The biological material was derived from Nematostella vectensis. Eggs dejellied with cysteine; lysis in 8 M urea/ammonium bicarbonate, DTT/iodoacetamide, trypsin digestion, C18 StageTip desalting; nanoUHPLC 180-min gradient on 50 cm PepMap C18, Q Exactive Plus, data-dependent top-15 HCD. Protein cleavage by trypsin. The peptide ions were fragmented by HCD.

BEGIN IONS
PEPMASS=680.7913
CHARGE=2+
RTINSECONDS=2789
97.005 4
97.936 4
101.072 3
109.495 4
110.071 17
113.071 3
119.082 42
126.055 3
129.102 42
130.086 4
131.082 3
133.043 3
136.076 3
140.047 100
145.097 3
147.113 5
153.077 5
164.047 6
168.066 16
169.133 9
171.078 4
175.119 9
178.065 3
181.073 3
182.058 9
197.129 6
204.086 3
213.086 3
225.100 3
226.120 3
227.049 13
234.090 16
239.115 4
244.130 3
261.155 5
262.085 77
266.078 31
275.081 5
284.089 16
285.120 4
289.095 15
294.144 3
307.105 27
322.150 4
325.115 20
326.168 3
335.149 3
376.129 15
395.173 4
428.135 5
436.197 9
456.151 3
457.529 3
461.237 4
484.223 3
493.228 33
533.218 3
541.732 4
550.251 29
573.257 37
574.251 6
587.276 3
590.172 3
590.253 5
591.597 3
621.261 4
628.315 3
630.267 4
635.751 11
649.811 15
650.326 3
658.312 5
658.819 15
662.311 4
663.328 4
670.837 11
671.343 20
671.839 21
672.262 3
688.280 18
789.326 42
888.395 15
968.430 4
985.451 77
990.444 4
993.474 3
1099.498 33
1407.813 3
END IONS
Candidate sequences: {"TC[Carbamidomethyl]NPVTDHTC[Carbamidomethyl]R": 0.99}
PTMs: carbamidomethylation on C2 and carbamidomethylation on C10
Elemental formula: C52H85N19O20S2
Calculated mass: 1359.5660 Da
Mass error: +1.5 ppm
Bonds covered: 10 of 10
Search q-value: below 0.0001
Protein: EGF-like domain-containing protein (NEMVEDRAFT_v1g96560, A7RXB8)
Stretches of unproven order: none
Fragment annotation:
- 110.071: immonium H
- 133.043: immonium C(cam)
- 169.133: internal PV-CO
- 175.119: y1+
- 197.129: internal PV
- 234.090: a2+
- 239.115: internal HT
- 262.085: b2+
- 275.081: internal C[Carbamidomethyl]N
- 335.149: y2+
- 376.129: b3+
- 395.173: y6++
- 436.197: y3+
- 456.151: b4-NH3+
- 484.223: y8-H2O++
- 493.228: y8++
- 541.732: y9-NH3++
- 550.251: y9++
- 573.257: y4+
- 621.261: y10-H2O++
- 630.267: y10++
- 688.280: y5+
- 789.326: y6+
- 888.395: y7+
- 968.430: y8-NH3+
- 985.451: y8+
- 1099.498: y9+